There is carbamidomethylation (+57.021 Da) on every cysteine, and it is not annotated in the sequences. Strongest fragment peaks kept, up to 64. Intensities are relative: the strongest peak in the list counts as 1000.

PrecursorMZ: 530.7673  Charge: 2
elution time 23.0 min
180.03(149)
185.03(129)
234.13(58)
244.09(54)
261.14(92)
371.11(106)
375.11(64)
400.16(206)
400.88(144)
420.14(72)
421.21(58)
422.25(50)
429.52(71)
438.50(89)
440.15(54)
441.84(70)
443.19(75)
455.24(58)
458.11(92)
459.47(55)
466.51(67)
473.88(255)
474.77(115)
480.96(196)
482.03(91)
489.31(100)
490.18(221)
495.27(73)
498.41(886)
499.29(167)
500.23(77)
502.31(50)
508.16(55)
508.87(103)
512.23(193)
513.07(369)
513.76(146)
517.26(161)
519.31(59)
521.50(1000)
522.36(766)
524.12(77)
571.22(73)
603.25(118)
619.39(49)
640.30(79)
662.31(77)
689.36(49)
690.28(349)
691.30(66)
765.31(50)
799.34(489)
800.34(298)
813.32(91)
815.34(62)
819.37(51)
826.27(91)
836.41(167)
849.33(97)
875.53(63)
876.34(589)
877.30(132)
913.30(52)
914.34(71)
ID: ALGESIN(+0.98)EAR (confidence 0.98)
Mods: deamidation on N7
Elemental formula: C43H73N13O18
Precursor error: +0.4 ppm
Explained intensity: 31%
Residues whose order the peaks leave open: A9-R10
Fragment ions: [(375.11, "y3 +EAR"), (490.18, "y4 +N(+0.98)"), (603.25, "y5 +I"), (690.28, "y6 +S"), (819.37, "y7 +E"), (876.34, "y8 +G"), (495.27, "y9 2+ +L"), (185.03, "b2 +AL"), (371.11, "b4 +GE"), (458.11, "b5 +S"), (571.22, "b6 +I"), (815.34, "b8 +N(+0.98)E"), (440.15, "b5-H2O"), (521.50, "parent-H2O 2+"), (691.30, "y6 iso1"), (877.30, "y8 iso1")]

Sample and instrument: Conditions of this sample: run type: standard; material: synthetic tryptic peptide pool. Acquisition details: instrument Orbitrap Fusion ETD, fragmentation CID. MS2 resolution: low (0.5 m/z tolerance). The peptides are synthetic standards.